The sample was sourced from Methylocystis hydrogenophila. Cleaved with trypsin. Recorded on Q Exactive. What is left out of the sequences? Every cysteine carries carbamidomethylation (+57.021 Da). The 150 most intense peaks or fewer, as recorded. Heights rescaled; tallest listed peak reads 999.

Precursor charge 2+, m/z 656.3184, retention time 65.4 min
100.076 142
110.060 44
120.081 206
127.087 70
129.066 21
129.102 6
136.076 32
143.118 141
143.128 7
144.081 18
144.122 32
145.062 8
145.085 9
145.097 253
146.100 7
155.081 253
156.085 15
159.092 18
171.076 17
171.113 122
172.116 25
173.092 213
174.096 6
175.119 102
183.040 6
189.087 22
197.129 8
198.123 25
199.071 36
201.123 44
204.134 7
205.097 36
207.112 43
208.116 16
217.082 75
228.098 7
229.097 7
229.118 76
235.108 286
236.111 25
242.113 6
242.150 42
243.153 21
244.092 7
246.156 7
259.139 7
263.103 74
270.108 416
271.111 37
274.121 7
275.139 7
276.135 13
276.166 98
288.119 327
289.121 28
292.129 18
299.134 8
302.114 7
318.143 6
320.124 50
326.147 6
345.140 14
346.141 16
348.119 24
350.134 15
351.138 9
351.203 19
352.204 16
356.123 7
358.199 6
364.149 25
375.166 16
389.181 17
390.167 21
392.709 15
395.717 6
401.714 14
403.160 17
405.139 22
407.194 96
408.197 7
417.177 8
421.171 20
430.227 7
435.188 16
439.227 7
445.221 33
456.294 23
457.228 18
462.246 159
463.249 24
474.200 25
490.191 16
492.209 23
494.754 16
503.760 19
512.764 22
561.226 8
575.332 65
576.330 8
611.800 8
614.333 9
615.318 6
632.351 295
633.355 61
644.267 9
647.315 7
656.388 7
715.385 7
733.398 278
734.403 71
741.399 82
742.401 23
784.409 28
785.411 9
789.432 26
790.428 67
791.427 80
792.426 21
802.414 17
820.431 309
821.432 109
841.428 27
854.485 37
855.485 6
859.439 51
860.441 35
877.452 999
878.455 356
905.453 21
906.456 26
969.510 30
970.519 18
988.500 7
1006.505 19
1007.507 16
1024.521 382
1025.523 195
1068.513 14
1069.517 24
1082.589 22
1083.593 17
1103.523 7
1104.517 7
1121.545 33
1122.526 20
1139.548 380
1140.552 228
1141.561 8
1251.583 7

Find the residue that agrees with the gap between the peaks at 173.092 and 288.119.
The residue mass of aspartate (D) is 115.027, which matches the gap of 115.027.

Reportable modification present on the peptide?
No modifications to list.

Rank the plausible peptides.
1. ATDFGSTGLWTR (0.99)

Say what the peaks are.
877.45: y8, 270.11: b3-18, 1024.52: y9, 1139.55: y10, 878.46: y8 isotope, 288.12: b3, 820.43: y7, 632.35: y5, 235.11: internal DF-28, 733.40: y6, 155.08: b2-18, 145.10: a2, 1140.55: y10 isotope, 173.09: b2, 120.08: imm F, 1025.52: y9 isotope, 462.25: y3, 143.12: internal GL-28, 171.11: internal GL, 821.43: y7 isotope, 175.12: y1, 276.17: y2, 407.19: a4, 217.08: internal TD, 263.10: internal DF, 734.40: y6 isotope, 575.33: y4, 633.36: y5 isotope, 859.44: y8-18, 320.12: internal DFG, 271.11: b3-18 isotope, 205.10: internal FG, 199.07: internal TD-18, 860.44: y8-18 isotope, 445.22: y3-17, 1121.55: y10-18, 144.12: internal GL-28 isotope, 289.12: b3 isotope, 236.11: internal DF-28 isotope, 172.12: internal GL isotope, 474.20: b5-18, 364.15: internal TDF, 463.25: y3 isotope, 492.21: b5, 512.76: y9(2+), 189.09: internal ST, 1122.53: y10-17, 421.17: internal TDFG, 1006.51: y9-18, 503.76: y9-18(2+), 159.09: imm W, 292.13: internal FGS, 171.08: internal ST-18, 802.41: y7-18, 435.19: b4, 1007.51: y9-18 isotope, 346.14: internal TDF-18, 156.09: b2-18 isotope, 401.71: y7-18(2+), 417.18: b4-18, 1141.56: y10 2nd isotope, 611.80: y11-18(2+), 561.23: b6-18, 145.06: internal GS, 274.12: internal FGS-18, 430.23: y8-18(2+), 715.39: y6-18, 408.20: a4 isotope, 259.14: y2-17, 439.23: y8(2+), 647.32: precursor-18(2+), 146.10: a2 isotope, 174.10: b2 isotope, 358.20: y6-18(2+)